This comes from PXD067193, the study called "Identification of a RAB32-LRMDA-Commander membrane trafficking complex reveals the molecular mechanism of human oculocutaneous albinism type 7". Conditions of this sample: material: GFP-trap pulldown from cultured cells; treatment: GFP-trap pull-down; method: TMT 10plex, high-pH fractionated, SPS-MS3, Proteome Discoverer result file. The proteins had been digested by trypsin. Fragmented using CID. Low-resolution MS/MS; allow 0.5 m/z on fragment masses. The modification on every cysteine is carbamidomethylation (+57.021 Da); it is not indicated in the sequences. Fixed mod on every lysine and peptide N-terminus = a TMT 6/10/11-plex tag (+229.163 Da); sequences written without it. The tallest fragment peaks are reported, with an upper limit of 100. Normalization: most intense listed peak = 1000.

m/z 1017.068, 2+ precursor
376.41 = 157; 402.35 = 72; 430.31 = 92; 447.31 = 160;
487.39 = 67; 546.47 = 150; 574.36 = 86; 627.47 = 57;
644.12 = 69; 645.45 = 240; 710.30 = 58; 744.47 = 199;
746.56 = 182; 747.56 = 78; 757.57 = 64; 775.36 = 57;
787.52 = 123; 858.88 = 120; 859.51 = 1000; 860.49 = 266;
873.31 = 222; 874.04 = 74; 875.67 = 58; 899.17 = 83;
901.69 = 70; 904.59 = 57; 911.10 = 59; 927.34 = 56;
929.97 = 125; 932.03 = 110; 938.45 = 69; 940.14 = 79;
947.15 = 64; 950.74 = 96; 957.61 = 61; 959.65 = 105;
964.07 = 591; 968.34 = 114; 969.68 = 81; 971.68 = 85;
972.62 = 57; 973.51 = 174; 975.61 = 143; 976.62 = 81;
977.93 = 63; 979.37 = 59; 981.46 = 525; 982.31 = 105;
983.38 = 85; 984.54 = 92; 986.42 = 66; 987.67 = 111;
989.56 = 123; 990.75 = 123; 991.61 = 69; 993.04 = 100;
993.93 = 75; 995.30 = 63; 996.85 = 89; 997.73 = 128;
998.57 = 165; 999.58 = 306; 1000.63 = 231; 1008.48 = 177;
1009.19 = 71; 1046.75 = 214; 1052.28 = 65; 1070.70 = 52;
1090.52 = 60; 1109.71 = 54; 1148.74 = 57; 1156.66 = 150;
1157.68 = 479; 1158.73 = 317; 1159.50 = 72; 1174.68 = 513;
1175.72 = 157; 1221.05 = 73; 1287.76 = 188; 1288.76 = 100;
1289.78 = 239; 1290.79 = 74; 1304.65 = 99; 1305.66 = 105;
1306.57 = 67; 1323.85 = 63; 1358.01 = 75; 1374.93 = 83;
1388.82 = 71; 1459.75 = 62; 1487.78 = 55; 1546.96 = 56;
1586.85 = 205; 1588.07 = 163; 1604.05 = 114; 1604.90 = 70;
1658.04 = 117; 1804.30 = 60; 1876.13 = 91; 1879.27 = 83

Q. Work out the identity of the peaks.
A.
376.41  y1
447.31  y2
546.47  y3
746.56  y5
875.67  y6
989.56  y7
1046.75  y8
1174.68  y9
1289.78  y10
1388.82  y11
1546.96  y13
1604.05  y14
430.31  b2
487.39  b3
574.36  b4
645.45  b5
744.47  b6
859.51  b7
987.67  b8
1287.76  b11
1487.78  b13
1586.85  b14
1658.04  b15
971.68  y7-H2O
1157.68  y9-NH3
627.47  b5-H2O
969.68  b8-H2O
402.35  a2
747.56  y5 M+1
860.49  b7 M+1
1175.72  y9 M+1
1288.76  b11 M+1
1290.79  y10 M+1
1604.90  y14 M+1

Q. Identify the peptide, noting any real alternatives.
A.
#1 SIGSAVDQGNESIVAK (prob. 0.99)

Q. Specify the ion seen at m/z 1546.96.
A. The peak at m/z 1546.96 is y13: the last 13 residues (SAVDQGNESIVAK), charge 1+.

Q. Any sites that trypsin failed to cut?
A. No.